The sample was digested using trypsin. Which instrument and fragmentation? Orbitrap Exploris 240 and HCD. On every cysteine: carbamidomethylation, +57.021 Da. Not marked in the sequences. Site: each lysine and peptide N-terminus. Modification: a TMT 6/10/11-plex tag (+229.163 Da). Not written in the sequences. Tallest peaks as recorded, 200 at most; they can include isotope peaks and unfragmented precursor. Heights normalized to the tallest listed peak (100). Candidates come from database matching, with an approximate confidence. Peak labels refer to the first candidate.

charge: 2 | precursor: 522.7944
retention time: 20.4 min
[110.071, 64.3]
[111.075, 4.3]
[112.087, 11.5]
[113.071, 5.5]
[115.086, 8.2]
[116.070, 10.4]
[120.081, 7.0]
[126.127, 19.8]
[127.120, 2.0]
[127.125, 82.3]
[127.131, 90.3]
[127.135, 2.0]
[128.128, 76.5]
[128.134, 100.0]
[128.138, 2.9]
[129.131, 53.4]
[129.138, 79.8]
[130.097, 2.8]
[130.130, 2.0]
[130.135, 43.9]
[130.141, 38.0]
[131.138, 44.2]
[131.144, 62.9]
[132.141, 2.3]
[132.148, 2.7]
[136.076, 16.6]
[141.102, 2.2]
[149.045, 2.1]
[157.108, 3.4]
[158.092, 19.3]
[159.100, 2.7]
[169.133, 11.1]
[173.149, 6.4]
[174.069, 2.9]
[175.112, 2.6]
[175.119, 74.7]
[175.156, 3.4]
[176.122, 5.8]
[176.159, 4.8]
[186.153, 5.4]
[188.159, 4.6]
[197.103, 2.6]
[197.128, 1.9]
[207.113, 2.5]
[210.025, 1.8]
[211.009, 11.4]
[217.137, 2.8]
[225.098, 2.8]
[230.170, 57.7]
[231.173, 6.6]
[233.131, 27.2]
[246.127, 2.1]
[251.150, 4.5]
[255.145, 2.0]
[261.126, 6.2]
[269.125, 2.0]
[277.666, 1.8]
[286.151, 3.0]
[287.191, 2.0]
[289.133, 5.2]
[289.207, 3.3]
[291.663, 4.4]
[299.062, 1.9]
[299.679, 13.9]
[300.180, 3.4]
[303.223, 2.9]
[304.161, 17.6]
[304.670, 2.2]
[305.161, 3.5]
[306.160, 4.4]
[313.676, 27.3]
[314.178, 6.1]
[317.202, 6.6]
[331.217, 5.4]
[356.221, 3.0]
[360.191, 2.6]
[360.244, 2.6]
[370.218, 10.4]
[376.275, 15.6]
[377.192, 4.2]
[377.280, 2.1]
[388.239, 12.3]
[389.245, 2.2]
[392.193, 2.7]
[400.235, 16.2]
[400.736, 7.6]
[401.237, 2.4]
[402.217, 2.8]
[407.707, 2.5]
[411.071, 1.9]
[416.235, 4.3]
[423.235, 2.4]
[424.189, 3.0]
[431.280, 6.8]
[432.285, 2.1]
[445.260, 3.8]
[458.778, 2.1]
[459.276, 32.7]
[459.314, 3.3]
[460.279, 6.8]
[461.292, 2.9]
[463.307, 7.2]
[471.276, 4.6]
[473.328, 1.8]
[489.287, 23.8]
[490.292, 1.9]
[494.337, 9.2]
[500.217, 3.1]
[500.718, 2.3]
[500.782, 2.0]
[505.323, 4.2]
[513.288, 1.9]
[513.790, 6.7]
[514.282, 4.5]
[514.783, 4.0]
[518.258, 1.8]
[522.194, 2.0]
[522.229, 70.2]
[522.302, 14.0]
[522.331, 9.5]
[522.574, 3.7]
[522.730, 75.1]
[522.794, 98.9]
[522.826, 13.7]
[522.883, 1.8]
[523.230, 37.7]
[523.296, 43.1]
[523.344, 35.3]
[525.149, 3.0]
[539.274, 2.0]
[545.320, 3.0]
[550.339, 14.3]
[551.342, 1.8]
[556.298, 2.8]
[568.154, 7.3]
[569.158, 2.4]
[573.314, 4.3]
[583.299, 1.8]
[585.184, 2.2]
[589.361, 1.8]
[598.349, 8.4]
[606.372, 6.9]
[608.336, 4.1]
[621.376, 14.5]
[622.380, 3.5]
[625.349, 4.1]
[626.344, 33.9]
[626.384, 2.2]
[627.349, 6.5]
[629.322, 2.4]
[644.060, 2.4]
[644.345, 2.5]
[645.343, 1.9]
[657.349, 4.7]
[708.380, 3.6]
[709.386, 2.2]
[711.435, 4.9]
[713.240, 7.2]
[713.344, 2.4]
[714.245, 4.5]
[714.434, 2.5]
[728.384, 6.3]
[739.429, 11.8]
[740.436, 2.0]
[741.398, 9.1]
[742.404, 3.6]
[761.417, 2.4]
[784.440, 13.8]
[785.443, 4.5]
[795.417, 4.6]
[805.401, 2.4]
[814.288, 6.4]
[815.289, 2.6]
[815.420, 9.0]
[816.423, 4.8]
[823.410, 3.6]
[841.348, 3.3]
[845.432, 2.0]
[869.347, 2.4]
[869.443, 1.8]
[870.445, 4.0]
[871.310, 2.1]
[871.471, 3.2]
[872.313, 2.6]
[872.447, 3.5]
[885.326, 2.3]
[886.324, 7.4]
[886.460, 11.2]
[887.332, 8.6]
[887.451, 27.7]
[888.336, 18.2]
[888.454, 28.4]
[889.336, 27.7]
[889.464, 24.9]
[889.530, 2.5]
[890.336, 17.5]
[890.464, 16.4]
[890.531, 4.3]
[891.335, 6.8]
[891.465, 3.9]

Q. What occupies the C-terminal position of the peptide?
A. Arginine (R)

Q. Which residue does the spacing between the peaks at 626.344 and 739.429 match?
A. The distance between the peaks is 113.085, which fits the residue mass of leucine or isoleucine (L/I), 113.084.

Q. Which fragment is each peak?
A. y1 175.12 | y2 306.16 | y4 556.30 | y5 657.35 | y6 728.38 | b1 317.20 | b2 388.24 | b3 489.29 | b4 626.34 | b4^2+ 313.68 | b5 739.43 | b5^2+ 370.22 | y1-18 157.11 | y1-17 158.09 | y2-17 289.13 | y3-17 402.22 | y4-17 539.27 | b3-18 471.28 | b4-18 608.34 | b4-18^2+ 304.67 | a1 289.21 | a2 360.24 | a3 461.29 | a4 598.35 | a5 711.44 | prec-18^2+ 513.79 | prec-17^2+ 514.28 | prec^2+ 522.79 | internal ATHL 423.24 | immonium H 110.07 | immonium R-17 112.09 | whole tag 230.17 | reporter 126.13 | reporter 127.12 | reporter 127.13 | reporter 127.13 | reporter 127.14 | reporter 128.13 | reporter 128.13 | reporter 128.14 | reporter 129.13 | reporter 129.14 | reporter 130.13 | reporter 130.14 | reporter 130.14 | reporter 131.14 | reporter 131.14 | immonium H isotope 111.08 | reporter isotope 132.14 | reporter isotope 132.15 | y1 isotope 176.12 | whole tag isotope 231.17 | b4^2+ isotope 314.18 | b2 isotope 389.25 | b3 isotope 490.29 | prec-17^2+ isotope 514.78 | b4 isotope 627.35 | b5 isotope 740.44

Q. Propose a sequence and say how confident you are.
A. {"SATHLMR": "99%"}

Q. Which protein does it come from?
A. Annexin A8 (Anxa8, O35640), residues 209 to 215.

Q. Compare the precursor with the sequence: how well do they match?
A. We calculate m/z 522.7947, so the error is -0.6 ppm.

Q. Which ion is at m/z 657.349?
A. m/z 657.349 = y5; the last 5 residues (THLMR), charge 1+.